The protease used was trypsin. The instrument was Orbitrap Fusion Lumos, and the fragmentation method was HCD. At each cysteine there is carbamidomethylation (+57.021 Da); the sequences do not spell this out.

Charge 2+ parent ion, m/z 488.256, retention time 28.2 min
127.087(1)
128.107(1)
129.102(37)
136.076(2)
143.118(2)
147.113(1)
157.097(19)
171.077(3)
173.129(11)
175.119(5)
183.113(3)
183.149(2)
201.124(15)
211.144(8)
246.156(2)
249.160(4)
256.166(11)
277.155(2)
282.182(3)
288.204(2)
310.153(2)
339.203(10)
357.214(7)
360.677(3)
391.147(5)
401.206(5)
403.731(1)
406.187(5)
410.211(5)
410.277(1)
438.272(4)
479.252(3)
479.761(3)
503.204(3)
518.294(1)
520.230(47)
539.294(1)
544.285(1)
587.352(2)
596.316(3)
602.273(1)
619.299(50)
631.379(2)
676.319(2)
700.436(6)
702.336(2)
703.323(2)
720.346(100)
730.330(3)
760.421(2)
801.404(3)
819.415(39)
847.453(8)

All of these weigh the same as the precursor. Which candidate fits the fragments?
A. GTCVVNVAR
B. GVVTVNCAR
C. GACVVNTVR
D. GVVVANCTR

Best fit: B
Count of matched b and y ions: 3 for A, 13 for B, 4 for C and 8 for D.

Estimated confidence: very strong, 99%
Annotation:
mz,ion
129.10,a2
157.10,b2
173.13,int. VT-CO
175.12,y1
183.11,int. VT-H2O
201.12,int. VT
246.16,y2
256.17,b3
310.15,y5 2+
339.20,b4-H2O
357.21,b4
360.68,y6 2+
401.21,y7-H2O 2+
406.19,y3
410.21,y7 2+
438.27,b5-H2O
479.25,prec-H2O 2+
503.20,y4-NH3
520.23,y4
602.27,y5-NH3
619.30,y5
702.34,y6-H2O
703.32,y6-NH3
720.35,y6
819.42,y7